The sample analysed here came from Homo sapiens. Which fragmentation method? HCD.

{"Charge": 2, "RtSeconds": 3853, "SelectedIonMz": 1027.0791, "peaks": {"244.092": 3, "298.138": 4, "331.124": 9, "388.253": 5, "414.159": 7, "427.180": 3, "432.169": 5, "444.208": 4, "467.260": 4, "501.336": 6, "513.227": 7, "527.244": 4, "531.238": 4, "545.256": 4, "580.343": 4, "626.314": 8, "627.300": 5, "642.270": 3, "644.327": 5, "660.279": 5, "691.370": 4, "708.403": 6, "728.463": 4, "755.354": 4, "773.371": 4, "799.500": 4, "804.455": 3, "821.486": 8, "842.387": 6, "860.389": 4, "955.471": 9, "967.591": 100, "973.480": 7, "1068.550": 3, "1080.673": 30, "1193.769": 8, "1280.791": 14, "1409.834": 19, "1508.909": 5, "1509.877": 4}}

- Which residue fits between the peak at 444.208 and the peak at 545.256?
  Subtraction gives 101.048, which matches the residue mass of threonine (T) (101.048).

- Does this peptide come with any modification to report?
  No, there is none to report.

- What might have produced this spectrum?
  ISQDTVESLLPAANLLQIK (secure)

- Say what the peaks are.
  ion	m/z
int QD	244.092
int SQD	331.124
y3	388.253
b4-17	427.180
int SQDT	432.169
b4	444.208
int PAANL	467.260
y4	501.336
b5-18	527.244
b5	545.256
int PAANLL	580.343
b6-18	626.314
b6-17	627.300
b6	644.327
y6	728.463
b7-18	755.354
b7	773.371
y7	799.500
b8-18	842.387
b8	860.389
b9-18	955.471
y9	967.591
b9	973.480
b10-18	1068.550
y10	1080.673
y11	1193.769
y12	1280.791
y13	1409.834
y14	1508.909

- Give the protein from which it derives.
  Kelch-like protein 28 (KLHL28, Q9NXS3), residues 100 to 118.

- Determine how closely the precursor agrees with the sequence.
  The m/z calculates to 1027.0806, so the error is -1.5 ppm.